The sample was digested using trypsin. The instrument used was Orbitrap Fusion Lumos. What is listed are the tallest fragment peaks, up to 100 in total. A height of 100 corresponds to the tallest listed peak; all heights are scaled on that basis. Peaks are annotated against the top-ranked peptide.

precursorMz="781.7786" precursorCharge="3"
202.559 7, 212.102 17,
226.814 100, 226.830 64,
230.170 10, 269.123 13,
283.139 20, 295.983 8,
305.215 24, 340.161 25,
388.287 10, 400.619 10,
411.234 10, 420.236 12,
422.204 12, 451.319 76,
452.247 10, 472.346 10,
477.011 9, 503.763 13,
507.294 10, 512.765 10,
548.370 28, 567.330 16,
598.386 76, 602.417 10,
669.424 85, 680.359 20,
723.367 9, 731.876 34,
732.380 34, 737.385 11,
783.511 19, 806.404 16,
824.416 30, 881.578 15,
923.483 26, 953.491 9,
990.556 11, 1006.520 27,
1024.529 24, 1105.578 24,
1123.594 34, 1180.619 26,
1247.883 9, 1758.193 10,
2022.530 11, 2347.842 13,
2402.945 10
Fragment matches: 451.319: y1; 598.386: y2; 669.424: y3; 881.578: y5; 452.247: b1; 680.359: b3; 737.385: b4; 824.416: b5; 923.483: b6; 1024.529: b7; 1123.594: b8; 1180.619: b9; 806.404: b5-H2O; 1006.520: b7-H2O; 1105.578: b8-H2O; 212.102: int. PN; 269.123: int. GPN; 283.139: int. PNA; 340.161: int. GPNA; 305.215: whole tag
Sequence: (+304.21)-M(+15.99)IDGSVTVGPNAVLAFK(+304.21) 99%
Mods: a TMTpro tag on the N-terminus, oxidation on M1 and a TMTpro tag on K17; Monoisotopic mass: 2342.3165 Da; Backbone bonds with an ion: 12 of 16; Observed mass: 2342.314 Da